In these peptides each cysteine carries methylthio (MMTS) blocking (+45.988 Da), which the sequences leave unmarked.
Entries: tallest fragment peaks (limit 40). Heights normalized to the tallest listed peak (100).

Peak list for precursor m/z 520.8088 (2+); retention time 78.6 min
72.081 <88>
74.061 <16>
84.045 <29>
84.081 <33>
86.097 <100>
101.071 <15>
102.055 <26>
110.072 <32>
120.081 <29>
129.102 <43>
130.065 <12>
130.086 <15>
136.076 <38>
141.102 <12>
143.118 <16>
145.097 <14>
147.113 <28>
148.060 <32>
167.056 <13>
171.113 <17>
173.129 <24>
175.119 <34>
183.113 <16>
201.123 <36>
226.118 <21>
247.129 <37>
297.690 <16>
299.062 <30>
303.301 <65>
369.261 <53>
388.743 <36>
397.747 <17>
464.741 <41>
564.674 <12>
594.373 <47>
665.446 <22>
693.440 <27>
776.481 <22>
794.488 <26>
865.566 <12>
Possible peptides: {"RVIPQVTVE": "98%"}
Modified residues: none; Formula: C46H81N13O14; Precursor mass error: +0.4 ppm; Cleavages seen: 5 of 8; Taxon: Mus musculus; Observed mass: 1039.603 Da; Termini: one end was not made by the enzyme
Interpreted peaks:
y1 +E 148.060
y2 +V 247.129
b3 +RVI 369.261
b5 +PQ 594.373
b5++ 297.690
b6 +V 693.440
b7 +T 794.488
b7++ 397.747
b7-H2O 776.481
b7-H2O++ 388.743
a6 665.446
int VT-CO 173.129
int VT-H2O 183.113
int VT 201.123
int PQ 226.118
immonium V 72.081
immonium T 74.061
immonium E-H2O 84.045
immonium L/I 86.097
immonium Q 101.071
immonium E 102.055

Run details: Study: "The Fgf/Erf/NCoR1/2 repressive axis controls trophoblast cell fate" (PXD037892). The specimen is from Mus musculus. Cleavage enzyme: trypsin. Peptide fragmentation: HCD.